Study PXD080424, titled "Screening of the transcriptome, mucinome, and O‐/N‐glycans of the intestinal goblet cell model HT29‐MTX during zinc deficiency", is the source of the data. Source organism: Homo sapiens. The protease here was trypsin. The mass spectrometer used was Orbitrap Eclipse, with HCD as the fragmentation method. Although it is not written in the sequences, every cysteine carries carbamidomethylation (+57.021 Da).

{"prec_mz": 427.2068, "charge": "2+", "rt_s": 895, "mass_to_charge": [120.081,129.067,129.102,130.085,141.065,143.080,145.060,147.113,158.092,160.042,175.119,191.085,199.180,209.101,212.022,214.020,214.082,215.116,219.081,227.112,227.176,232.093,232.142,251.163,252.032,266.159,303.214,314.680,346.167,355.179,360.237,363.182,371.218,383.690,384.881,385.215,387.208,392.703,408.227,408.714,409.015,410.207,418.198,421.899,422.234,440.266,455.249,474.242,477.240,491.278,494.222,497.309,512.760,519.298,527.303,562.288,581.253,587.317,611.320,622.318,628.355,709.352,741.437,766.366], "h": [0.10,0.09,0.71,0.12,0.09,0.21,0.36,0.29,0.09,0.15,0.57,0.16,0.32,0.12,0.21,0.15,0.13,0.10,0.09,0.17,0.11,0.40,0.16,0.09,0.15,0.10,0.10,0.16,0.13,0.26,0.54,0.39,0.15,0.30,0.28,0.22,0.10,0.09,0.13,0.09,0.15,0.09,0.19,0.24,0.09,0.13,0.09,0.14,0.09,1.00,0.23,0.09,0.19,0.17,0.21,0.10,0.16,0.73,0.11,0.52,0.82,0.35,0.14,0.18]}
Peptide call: SGSMMGRK
ID confidence: high, 99%
Molecular formula: C32H60N12O11S2 | Share of listed intensity explained: 38% | Source protein: Inter-alpha-trypsin inhibitor heavy chain H4 (ITIH4, Q3T052) | Taxon: Bos taurus | Observed mass: 852.399 Da | Residues whose order the peaks leave open: none
Ions assigned: y4 491.278, y1-H2O 129.102, y3 360.237, y5 622.318, b3 232.093, b2 145.060, y6 709.352, y7^2+ 383.690, y1 147.113, y6^2+ 355.179, prec-H2O^2+ 418.198, y7 766.366, b3-H2O 214.082, y1-NH3 130.085, y2 303.214